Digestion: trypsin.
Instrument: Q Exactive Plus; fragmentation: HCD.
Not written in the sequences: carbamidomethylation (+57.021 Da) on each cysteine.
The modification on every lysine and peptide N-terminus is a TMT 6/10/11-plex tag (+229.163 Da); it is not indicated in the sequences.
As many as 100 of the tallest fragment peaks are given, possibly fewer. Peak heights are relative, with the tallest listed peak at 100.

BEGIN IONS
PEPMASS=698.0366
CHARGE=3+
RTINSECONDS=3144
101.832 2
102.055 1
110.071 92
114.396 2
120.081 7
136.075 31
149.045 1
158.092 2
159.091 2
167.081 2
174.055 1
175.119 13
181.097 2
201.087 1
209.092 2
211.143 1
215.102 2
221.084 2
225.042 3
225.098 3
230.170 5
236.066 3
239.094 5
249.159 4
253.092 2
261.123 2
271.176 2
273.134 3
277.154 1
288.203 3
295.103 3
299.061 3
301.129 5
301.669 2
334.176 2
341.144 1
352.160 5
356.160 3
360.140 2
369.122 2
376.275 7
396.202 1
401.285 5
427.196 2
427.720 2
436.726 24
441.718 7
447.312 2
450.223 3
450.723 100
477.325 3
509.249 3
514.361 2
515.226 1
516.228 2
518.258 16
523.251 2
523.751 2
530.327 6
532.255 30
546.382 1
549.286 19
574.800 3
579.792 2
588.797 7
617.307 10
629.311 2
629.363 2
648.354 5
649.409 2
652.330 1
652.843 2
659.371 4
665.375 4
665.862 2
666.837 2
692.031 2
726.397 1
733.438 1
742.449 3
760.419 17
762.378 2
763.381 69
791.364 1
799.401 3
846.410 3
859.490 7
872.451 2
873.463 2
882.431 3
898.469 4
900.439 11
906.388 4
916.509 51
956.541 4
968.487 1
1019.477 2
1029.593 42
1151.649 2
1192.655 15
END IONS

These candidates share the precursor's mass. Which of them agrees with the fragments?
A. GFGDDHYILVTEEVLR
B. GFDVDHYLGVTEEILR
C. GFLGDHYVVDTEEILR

Candidate B. Matched ions (b and y): 2 for A, 20 for B and 8 for C.

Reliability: secure
Assignments: 175.119 [y1]; 288.203 [y2]; 401.285 [y3]; 530.327 [y4]; 659.371 [y5]; 760.419 [y6]; 859.490 [y7]; 916.509 [y8]; 1029.593 [y9]; 1192.655 [y10]; 549.286 [b3]; 648.354 [b4]; 763.381 [b5]; 900.439 [b6]; 450.723 [b6++]; 532.255 [b7++]; 588.797 [b8++]; 617.307 [b9++]; 666.837 [b10++]; 846.410 [b13++]; 158.092 [y1-NH3]; 271.176 [y2-NH3]; 882.431 [b6-H2O]; 441.718 [b6-H2O++]; 523.251 [b7-H2O++]; 579.792 [b8-H2O++]; 872.451 [a6]; 692.031 [p-H2O+++]; 215.102 [internal DV]; 225.098 [internal DH-CO]; 249.159 [internal YL-CO]; 253.092 [internal DH]; 273.134 [internal HY-CO]; 277.154 [internal YL]; 301.129 [internal HY]; 334.176 [internal YLG]; 352.160 [internal VDH]; 360.140 [internal TEE]; 515.226 [internal VDHY]; 102.055 [imm(E)]; 110.071 [imm(H)]; 120.081 [imm(F)]; 136.075 [imm(Y)]; 230.170 [tag ion]; 523.751 [b7-H2O++ 13C]